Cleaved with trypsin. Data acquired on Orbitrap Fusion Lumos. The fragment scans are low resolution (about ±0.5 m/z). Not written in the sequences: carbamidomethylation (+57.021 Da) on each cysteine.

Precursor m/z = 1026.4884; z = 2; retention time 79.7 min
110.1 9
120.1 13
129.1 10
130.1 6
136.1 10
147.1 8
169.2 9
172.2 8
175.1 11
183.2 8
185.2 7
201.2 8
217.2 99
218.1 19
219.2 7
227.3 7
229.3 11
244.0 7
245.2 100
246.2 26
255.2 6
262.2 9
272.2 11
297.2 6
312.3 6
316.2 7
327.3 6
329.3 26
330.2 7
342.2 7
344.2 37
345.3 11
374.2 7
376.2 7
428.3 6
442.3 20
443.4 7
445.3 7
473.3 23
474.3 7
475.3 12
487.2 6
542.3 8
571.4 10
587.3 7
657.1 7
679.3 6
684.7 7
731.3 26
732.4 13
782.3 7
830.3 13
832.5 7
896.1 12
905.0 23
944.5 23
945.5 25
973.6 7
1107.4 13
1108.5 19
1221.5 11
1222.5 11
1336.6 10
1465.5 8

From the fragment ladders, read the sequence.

The precursor has m/z 1026.4884 and charge 2+, which gives a neutral mass of 2050.962 Da.

y ladder, read from the C-terminal end, beginning with water plus a proton (19.018):
y1 175.1: +156.1 = R
y2 272.2: +97.1 = P
y3 329.3: +57.1 = G
y4 442.3: +113.0 = L/I
y5 571.4: +129.1 = E
y6 731.3: +159.9 = C(+57.02)
y7 830.3: +99.0 = V
y8 944.5: +114.2 = N
y9 1107.4: +162.9 = Y
y10 1221.5: +114.1 = N
Remainder from the last y ion to MH+: 830.5 = residues left unassigned

Reading from the N-terminal end, the b series starts at a proton (1.007):
b2 245.2: +244.2 = maybe D + E, or F + P, or L/I + M, or M(+15.99) + P; order not shown
b3 342.2: +97.0 = P
b(n) 945.5: +603.3 = residues left unassigned
b(n) 1108.5: +163.0 = Y

Joining the ladders at b 342.2 and y 1221.5: 489.3 = residues left unassigned

So far the sequence reads [gap 244.2]P[gap 489.3]NYNVCELGPR, with masses in place of the unread parts. Read L as L or I.

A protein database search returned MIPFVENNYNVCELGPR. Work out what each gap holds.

MI accounts for the 244.2 gap (calc. 244.125).
FVEN accounts for the 489.3 gap (calc. 489.222).
Total: 2050.960 Da calculated, 2050.962 Da from the precursor.

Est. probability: 99%
Fragment matches:
175.1,y_1
272.2,y_2
329.3,y_3
442.3,y_4
571.4,y_5
731.3,y_6
830.3,y_7
944.5,y_8
1107.4,y_9
1221.5,y_10
782.3,y_13^2
245.2,b_2
342.2,b_3
945.5,b_8
1108.5,b_9
255.2,y_2-NH3
312.3,y_3-NH3
217.2,a_2
120.1,F immonium
136.1,Y immonium
443.4,y_4+i
732.4,y_6+i